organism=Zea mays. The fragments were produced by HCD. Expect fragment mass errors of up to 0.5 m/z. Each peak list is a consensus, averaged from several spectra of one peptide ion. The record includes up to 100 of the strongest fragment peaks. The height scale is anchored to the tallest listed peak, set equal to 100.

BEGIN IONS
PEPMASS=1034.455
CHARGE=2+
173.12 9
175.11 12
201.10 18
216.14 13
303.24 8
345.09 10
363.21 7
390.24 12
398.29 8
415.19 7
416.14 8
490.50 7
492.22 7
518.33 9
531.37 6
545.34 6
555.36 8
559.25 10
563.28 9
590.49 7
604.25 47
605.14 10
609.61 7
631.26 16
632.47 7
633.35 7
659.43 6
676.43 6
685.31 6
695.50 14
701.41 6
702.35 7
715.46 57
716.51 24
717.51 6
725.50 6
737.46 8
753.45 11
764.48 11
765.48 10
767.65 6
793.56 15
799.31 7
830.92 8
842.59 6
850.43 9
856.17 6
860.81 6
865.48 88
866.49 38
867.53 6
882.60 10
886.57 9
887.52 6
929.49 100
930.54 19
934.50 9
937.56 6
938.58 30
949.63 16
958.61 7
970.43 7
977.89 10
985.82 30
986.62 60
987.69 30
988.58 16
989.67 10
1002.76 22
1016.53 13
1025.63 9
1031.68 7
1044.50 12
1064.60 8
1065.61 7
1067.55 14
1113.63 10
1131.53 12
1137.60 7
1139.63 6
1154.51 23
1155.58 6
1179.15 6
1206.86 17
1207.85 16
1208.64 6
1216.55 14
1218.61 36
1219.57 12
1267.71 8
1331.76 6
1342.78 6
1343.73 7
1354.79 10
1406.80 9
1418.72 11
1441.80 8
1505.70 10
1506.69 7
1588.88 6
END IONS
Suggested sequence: AESQFSSLSSDPHSM[+15.9949]ASQR 99%
Cleavages seen: 13 of 18
Marked peaks: 175.11: y(1), 303.24: y(2), 390.24: y(3), 695.50: y(6), 929.49: y(8), 1044.50: y(9), 1131.53: y(10), 1218.61: y(11), 1331.76: y(12), 1418.72: y(13), 1505.70: y(14), 753.45: y(14)^2+, 934.50: y(17)^2+, 201.10: b(2), 416.14: b(4), 563.28: b(5), 737.46: b(7), 850.43: b(8), 937.56: b(9), 1139.63: b(11), 1113.63: y(10)-H2O, 398.29: b(4)-H2O, 545.34: b(5)-H2O, 938.58: b(18)-H2O^2+, 173.12: a(2), 1025.63: parent-H2O^2+, 930.54: y(8) M+1, 1506.69: y(14) M+1